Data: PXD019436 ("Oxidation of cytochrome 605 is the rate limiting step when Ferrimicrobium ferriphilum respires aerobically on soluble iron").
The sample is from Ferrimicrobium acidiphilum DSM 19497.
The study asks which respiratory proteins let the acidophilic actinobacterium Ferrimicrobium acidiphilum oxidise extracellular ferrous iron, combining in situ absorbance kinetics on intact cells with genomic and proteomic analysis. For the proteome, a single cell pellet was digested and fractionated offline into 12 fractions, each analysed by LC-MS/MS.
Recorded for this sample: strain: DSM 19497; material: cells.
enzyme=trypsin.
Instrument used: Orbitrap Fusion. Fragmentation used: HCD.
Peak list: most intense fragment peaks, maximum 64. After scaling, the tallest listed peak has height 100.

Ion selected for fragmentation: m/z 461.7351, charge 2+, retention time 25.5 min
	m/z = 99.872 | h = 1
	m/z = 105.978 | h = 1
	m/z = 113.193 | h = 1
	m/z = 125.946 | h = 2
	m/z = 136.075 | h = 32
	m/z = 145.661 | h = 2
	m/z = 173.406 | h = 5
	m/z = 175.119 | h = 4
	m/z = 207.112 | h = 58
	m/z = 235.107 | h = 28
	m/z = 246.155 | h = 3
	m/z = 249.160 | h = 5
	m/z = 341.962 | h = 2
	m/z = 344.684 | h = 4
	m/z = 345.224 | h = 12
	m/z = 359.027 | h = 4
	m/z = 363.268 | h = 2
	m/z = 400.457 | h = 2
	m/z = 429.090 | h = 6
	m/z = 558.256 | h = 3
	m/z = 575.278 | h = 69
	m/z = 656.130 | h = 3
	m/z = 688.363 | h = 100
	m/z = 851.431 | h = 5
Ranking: {"AYIDDVAR": 0.99}
Modified residues: none
Chemical formula: C40H63N11O14
Theoretical neutral mass: 921.4556 Da
Error: +0.1 ppm
Explained intensity: 90%
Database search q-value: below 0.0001
Identified fragments:
| m/z | ion |
|---|---|
| 136.075 | immonium Y |
| 175.119 | y(1) |
| 207.112 | a(2) |
| 235.107 | b(2) |
| 246.155 | y(2) |
| 344.684 | y(6)^2+ |
| 345.224 | y(3) |
| 558.256 | y(5)-17 |
| 575.278 | y(5) |
| 688.363 | y(6) |
| 851.431 | y(7) |